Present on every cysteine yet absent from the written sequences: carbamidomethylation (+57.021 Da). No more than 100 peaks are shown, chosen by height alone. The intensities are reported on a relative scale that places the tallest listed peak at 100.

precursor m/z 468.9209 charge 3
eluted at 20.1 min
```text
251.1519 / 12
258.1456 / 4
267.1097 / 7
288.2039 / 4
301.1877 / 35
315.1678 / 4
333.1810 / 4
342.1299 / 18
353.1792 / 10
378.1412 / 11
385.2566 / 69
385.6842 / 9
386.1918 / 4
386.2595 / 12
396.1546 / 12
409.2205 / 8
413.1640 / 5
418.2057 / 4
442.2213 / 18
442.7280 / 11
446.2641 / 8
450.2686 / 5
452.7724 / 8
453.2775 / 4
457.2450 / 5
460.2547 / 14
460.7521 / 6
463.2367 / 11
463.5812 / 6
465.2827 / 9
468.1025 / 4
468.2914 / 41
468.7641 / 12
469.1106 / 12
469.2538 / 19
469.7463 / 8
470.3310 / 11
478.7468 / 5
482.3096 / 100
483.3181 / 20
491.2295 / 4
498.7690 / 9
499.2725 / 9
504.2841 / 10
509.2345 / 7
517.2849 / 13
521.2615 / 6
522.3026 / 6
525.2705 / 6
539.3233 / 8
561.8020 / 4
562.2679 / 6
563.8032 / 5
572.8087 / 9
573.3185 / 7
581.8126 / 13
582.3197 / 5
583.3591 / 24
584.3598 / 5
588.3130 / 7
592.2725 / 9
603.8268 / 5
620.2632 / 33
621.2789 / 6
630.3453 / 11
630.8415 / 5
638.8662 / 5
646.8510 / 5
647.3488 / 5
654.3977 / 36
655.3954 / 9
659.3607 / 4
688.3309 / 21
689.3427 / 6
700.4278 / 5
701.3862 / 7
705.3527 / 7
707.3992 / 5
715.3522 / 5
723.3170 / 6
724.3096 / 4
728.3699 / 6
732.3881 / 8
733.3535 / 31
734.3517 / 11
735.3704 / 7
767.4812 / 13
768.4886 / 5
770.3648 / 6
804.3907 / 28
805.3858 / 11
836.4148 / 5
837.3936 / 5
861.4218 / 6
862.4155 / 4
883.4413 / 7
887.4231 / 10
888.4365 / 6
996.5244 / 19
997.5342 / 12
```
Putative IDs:
#1 ELEEHIATPPLR	99%
Molecular formula: C62H101N17O20 | Monoisotopic mass: 1403.7409 Da | Share of listed intensity explained: 43% | Protein match: Methyltransferase type 12 domain-containing protein (MXAN_2245, Q1DA57) | Residues: 354-365 | Observed mass: 1403.741 Da
Ion assignments:
- 251.1519: int. HI
- 267.1097: int. EH
- 288.2039: y2
- 378.1412: int. EEH-18
- 385.2566: y3
- 386.2595: y3 M+1
- 396.1546: int. EEH
- 452.7724: y8^2
- 453.2775: y8^2 M+1
- 465.2827: y4-17
- 482.3096: y4
- 509.2345: int. LEEH
- 517.2849: y9^2
- 572.8087: y10-18^2
- 581.8126: y10^2
- 582.3197: y10^2 M+1
- 583.3591: y5
- 584.3598: y5 M+1
- 620.2632: b5-18
- 654.3977: y6
- 655.3954: y6 M+1
- 733.3535: b6-18
- 734.3517: b6-18 M+1
- 767.4812: y7
- 768.4886: y7 M+1
- 804.3907: b7-18
Likely also present: TYRPDHLIPEDAYPGK, 4+, precursor 468.74. Ions: y3 301.1877, b6 770.3648, b7 883.4413, b8 996.5244

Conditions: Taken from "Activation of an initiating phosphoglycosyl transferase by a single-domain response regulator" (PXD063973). The biological source of the sample is Myxococcus xanthus DK 1622. Sample conditions: strain: DK1622 background; material: cells. The peptides result from digestion with trypsin. The mass spectrometer used was Orbitrap Exploris 480, with HCD as the fragmentation method.